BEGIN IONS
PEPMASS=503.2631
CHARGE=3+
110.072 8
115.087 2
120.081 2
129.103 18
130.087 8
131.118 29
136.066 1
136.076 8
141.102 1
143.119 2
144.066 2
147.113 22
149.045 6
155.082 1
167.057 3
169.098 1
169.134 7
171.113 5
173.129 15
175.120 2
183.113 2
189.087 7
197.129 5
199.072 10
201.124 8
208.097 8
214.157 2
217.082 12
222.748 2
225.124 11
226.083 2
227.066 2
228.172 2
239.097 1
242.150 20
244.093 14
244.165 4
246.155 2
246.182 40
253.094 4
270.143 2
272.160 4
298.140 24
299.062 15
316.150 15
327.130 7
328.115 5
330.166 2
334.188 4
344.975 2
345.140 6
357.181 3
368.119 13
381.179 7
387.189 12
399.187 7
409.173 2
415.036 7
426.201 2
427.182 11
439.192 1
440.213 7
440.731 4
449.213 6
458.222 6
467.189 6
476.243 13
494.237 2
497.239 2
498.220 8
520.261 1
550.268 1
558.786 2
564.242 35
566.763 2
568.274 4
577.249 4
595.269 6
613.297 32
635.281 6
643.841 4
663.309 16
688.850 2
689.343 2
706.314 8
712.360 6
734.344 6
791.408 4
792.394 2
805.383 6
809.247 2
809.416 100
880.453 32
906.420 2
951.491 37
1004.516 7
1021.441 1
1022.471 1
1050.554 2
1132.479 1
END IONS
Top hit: IQDTVAAPVHDDVK, probability 0.99
PTMs: none
Share of listed intensity explained: 73%
Backbone bonds with an ion: 10 of 13
Taxon: Sordaria macrospora
Identified fragments:
110.072 imm H
129.103 y1-18
130.087 y1-17
141.102 internal-AP-28
143.119 internal-VA-28
147.113 y1
169.098 internal-AP
169.134 internal-PV-28
171.113 internal-VA
173.129 internal-TV-28
183.113 internal-TV-18
189.087 internal-DT-28
197.129 internal-PV
199.072 internal-DT-18
201.124 internal-TV
214.157 a2
217.082 internal-DT
225.124 b2-17
228.172 y2-18
242.150 b2
244.093 internal-QD
246.182 y2
253.094 internal-HD
272.160 internal-TVA
298.140 internal-DTV-18
316.150 internal-DTV
327.130 internal-QDT-18
334.188 internal-PVH
345.140 internal-QDT
357.181 b3
368.119 internal-HDD
387.189 internal-DTVA
440.213 b4-18
440.731 y8(2+)
449.213 internal-PVHD
458.222 b4
467.189 internal-VHDD
564.242 internal-PVHDD
613.297 y5
663.309 internal-PVHDDV
688.850 y13-18(2+)
689.343 y13-17(2+)
712.360 y6
791.408 y7-18
792.394 y7-17
809.416 y7
880.453 y8
951.491 y9
1050.554 y10

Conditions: The sample comes from Sordaria macrospora. Sample details: material: mycelium; medium: Sordaria Westergaard's medium with 50 nM biotin and 40 mg/L arginine; time: 4 days growth; treatment: biotin boost 10 µM, 30 min; extract: biotin affinity purification (Strep-Tactin). Proteins were digested with trypsin. The data come from Q Exactive HF. Peaks come from MaxQuant's processed lists, in which most multiply charged fragments are given as 1+.